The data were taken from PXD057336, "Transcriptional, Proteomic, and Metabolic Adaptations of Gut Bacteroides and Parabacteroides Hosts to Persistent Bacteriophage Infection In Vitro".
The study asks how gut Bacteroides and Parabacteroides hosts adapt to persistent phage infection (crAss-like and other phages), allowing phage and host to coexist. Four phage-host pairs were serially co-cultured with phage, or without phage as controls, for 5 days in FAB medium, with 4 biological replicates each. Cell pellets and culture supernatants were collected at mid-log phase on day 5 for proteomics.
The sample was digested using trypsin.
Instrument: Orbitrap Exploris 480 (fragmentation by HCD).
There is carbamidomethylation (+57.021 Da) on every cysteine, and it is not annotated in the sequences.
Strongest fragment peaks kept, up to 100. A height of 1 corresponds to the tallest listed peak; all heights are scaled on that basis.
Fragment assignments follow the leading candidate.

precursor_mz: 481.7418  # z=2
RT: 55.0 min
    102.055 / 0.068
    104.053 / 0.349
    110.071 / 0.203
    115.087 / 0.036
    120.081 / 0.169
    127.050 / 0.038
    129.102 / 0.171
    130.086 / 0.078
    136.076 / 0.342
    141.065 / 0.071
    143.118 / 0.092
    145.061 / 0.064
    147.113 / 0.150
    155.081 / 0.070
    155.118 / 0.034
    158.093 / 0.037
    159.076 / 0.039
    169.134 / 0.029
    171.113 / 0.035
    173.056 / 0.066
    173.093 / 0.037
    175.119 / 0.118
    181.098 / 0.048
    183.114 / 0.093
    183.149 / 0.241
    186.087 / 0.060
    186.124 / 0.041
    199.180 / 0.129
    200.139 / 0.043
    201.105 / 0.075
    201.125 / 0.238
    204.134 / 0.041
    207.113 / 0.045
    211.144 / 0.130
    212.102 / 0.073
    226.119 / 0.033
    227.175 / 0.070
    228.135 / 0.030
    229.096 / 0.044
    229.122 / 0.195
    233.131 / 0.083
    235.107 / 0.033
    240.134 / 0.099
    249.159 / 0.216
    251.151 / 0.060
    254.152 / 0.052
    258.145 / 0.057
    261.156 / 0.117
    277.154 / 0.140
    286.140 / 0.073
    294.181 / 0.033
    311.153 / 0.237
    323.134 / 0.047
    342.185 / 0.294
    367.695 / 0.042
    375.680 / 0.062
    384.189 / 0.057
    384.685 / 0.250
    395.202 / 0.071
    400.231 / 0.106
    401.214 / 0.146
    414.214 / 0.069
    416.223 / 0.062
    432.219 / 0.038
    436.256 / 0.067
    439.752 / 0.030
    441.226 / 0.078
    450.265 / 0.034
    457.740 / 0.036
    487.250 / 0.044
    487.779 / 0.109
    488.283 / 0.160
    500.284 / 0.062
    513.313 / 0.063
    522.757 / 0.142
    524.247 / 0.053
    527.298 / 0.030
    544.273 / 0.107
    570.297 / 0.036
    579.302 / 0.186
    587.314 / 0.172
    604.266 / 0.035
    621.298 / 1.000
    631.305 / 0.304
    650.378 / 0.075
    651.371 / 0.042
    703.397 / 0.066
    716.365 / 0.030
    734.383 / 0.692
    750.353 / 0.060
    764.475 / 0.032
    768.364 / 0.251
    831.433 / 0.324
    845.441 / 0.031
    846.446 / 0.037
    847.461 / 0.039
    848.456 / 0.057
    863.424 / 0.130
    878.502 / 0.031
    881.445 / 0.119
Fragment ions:
175.119 → y1
395.202 → y3
524.247 → y4
621.298 → y5
311.153 → y5²⁺
734.383 → y6
367.695 → y6²⁺
831.433 → y7
416.223 → y7²⁺
342.185 → b3
158.093 → y1-NH3
604.266 → y5-NH3
716.365 → y6-H2O
201.105 → a2
102.055 → E immonium
104.053 → M immonium
136.076 → Y immonium
Putative IDs:
1. MPLPEYGR, confident
Modifications: none
Calculated monoisotopic mass: 961.4691 Da
Precursor error: -0.1 ppm
Matched intensity: 34%
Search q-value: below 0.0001
Probable co-eluting peptide: DGIIYLHSGPEGGK (3+), giving y1 147.113, b2 173.056, y2 204.134, y3 261.156, b3 286.140, y5 487.250, y6 544.273, y7 631.305, y8 768.364, y9 881.445